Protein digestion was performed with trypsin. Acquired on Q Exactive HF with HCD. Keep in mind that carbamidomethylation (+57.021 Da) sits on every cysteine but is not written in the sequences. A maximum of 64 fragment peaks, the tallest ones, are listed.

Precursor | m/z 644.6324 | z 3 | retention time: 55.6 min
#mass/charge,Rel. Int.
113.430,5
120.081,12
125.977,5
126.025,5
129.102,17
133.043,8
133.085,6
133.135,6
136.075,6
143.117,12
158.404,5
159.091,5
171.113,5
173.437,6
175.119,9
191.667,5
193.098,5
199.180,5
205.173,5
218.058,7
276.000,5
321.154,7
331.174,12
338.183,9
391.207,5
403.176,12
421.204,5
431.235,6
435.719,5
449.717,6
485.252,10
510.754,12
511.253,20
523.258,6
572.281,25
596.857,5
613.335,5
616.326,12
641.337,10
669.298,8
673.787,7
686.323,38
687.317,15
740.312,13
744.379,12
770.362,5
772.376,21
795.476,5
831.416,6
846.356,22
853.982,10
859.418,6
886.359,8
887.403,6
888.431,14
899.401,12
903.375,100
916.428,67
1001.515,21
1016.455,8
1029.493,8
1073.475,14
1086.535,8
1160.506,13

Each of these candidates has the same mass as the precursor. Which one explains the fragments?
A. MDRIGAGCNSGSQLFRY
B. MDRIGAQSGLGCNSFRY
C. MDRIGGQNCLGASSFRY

B fits best.

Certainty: secure, 99%
Annotated peaks: 903.375 (y(7)), 916.428 (b(9)), 686.323 (y(5)), 572.281 (y(4)), 846.356 (y(6)), 772.376 (b(7)), 888.431 (a(9)), 1073.475 (y(9)), 1160.506 (y(10)), 143.117 (internal IG-28), 899.401 (b(9)-17), 744.379 (a(7)), 120.081 (F immonium), 403.176 (b(3)), 485.252 (y(3)), 338.183 (y(2)), 133.043 (C(cam) immonium), 886.359 (y(7)-17), 1016.455 (y(8)), 1086.535 (b(11)), 669.298 (y(5)-17), 218.058 (internal GC), 321.154 (y(2)-17), 136.075 (Y immonium), 859.418 (b(8)), 831.416 (a(8)), 449.717 (b(9)-18(2+)), 171.113 (internal IG), 391.207 (internal SFR), 421.204 (b(8)-18(2+))